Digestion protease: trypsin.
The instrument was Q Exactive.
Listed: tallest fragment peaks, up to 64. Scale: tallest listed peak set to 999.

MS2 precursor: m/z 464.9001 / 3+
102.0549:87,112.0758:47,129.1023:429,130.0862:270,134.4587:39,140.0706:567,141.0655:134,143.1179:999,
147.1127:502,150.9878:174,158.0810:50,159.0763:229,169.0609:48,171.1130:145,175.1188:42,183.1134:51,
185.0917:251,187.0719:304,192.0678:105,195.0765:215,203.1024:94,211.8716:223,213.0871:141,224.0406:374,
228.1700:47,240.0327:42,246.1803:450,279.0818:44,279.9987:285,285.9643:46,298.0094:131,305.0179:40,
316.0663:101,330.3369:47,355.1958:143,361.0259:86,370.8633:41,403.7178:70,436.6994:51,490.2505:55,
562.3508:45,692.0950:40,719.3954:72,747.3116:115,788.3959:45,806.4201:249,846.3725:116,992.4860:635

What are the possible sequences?
ETGIGESTKDEVK (99%)

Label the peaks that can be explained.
{"102.0549": "a1", "129.1023": "y1-H2O", "130.0862": "y1-NH3", "147.1127": "y1", "203.1024": "a2", "213.0871": "b2-H2O", "228.1700": "y2-H2O", "246.1803": "y2", "403.7178": "y7(2+)", "490.2505": "y4", "719.3954": "y6", "806.4201": "y7", "992.4860": "y9"}

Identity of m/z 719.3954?
m/z 719.3954 represents y6, namely the last 6 residues (TKDEVK), charge 1+.

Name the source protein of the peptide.
PTS system trehalose-specific EIIBC component (treP, P39794), residues 81 to 93.

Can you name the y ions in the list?
y1, y2, y4, y6, y7 and y9.